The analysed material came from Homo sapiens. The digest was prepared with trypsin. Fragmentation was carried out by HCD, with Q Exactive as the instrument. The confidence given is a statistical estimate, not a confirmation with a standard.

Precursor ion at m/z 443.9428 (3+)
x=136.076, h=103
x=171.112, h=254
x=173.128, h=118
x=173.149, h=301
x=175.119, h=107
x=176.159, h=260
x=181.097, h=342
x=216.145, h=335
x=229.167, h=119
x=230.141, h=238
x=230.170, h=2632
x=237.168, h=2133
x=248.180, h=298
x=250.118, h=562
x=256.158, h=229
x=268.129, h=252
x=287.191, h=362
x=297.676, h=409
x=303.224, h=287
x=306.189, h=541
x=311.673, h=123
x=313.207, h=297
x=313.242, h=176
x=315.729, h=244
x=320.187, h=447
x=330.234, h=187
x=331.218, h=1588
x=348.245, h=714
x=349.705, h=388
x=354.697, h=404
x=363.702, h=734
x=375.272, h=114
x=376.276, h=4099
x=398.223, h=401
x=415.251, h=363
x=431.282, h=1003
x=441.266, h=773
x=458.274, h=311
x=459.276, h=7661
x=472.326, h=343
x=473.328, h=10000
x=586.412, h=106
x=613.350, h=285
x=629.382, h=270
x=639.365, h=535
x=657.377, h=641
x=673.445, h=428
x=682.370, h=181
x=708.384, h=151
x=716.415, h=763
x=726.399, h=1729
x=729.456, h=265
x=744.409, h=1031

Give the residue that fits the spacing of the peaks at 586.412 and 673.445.
Between the peaks lies a gap of 87.033, matching serine (S), for which the residue mass is 87.032.

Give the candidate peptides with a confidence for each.
[+229.1629]-TQPTSLPK[+229.1629], 99%

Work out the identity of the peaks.
| m/z | ion |
|---|---|
| 230.170 | whole tag |
| 237.168 | y2(2+) |
| 303.224 | a1 |
| 331.218 | b1 |
| 376.276 | y1 |
| 431.282 | a2 |
| 441.266 | b2-H2O |
| 459.276 | b2 |
| 473.328 | y2 |
| 586.412 | y3 |
| 629.382 | a4 |
| 639.365 | b4-H2O |
| 657.377 | b4 |
| 673.445 | y4 |
| 716.415 | a5 |
| 726.399 | b5-H2O |
| 744.409 | b5 |

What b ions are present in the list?
b1, b2, b4 and b5.

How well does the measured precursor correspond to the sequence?
The theoretical m/z is 443.9429, which gives an error of -0.3 ppm.

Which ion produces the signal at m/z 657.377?
m/z 657.377 is labelled b4, which refers to the first 4 residues (TQPT), charge 1+.

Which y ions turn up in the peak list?
y1, y2, y3 and y4.